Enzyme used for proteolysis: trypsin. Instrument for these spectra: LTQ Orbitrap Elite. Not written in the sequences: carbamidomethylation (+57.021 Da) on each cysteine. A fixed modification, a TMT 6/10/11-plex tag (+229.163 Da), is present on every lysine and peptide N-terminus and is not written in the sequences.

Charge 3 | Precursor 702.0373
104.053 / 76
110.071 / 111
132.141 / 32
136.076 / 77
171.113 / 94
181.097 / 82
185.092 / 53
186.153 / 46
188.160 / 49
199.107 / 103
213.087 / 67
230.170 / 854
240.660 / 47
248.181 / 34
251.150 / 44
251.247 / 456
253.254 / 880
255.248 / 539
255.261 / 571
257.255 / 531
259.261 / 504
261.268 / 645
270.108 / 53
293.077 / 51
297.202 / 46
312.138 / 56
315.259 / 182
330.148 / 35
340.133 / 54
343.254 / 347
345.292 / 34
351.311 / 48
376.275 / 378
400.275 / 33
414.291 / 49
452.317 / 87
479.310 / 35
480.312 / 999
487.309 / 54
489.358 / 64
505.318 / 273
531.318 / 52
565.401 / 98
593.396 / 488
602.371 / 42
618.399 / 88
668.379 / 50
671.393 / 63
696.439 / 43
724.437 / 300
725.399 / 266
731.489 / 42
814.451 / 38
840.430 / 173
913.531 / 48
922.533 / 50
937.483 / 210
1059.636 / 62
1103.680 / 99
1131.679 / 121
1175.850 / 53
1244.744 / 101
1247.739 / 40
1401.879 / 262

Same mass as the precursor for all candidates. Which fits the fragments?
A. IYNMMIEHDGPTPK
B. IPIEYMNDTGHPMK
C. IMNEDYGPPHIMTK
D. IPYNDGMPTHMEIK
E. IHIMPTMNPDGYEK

Answer: E
b and y ions matched to peaks: 2 for A, 2 for B, 2 for C, 4 for D and 13 for E.

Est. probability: 0.99
Explained peaks: 104.053 [M immonium], 110.071 [H immonium], 136.076 [Y immonium], 230.170 [intact tag], 240.660 [b2++], 270.108 [internal PDG], 297.202 [b3++], 312.138 [internal MPT-H2O], 315.259 [a1], 330.148 [internal MPT], 343.254 [b1], 376.275 [y1], 452.317 [a2], 480.312 [b2], 487.309 [y2-H2O], 505.318 [y2], 565.401 [a3], 593.396 [b3], 668.379 [y3], 696.439 [a4], 724.437 [b4], 725.399 [y4], 840.430 [y5], 922.533 [b6], 937.483 [y6]